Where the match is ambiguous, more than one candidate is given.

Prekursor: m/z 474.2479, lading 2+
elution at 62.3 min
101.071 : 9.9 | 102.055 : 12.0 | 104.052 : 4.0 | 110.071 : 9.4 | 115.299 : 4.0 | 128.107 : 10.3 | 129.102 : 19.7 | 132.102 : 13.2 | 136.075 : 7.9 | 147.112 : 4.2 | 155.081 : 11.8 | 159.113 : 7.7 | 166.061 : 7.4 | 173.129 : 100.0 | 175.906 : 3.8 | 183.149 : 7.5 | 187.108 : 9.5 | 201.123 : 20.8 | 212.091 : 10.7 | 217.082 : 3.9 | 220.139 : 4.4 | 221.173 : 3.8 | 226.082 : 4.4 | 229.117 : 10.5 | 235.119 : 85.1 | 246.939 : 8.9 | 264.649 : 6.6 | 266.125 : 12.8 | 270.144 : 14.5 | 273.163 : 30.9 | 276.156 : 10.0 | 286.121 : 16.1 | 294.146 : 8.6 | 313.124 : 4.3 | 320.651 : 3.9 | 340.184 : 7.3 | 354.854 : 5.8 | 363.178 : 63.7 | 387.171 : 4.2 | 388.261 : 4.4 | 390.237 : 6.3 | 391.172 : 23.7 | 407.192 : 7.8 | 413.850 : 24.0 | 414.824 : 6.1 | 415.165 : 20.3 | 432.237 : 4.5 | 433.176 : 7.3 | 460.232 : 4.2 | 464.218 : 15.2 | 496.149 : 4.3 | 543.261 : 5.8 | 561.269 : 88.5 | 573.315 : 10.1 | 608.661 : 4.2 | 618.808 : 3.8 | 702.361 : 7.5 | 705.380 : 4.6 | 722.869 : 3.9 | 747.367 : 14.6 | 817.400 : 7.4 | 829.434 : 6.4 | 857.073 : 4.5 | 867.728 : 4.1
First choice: TVSVPGMEK, probability 0.99
PTMs: none | Molecular formula: C40H70N10O14S | Precursor mass error: +2.0 ppm | Backbone bonds with an ion: 6 of 8 | Protein match: Coatomer subunit gamma-2 (COPG2, Q9UBF2) | Species: Homo sapiens | Observed mass: 946.481 Da | Residues the ladder does not order: T1-V2, S3-V4
Annotation: {"Imm-E": 102.055, "Imm-M": 104.052, "y_1-H2O": 129.102, "y_1": 147.112, "a_2": 173.129, "b_2": 201.123, "b_3-H2O": 270.144, "y_2": 276.156, "int PGM": 286.121, "y_3": 407.192, "int PGME": 415.165, "y_4": 464.218, "y_5-H2O": 543.261, "y_5": 561.269, "y_7": 747.367}

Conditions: This sample is of Homo sapiens origin. Conditions of this sample: material: peripheral blood mononuclear cells; clinical group: acute myeloid leukemia; extract: HLA-bound peptides (immunoprecipitation). Measurement was carried out with no protease digestion. Frag. method: HCD.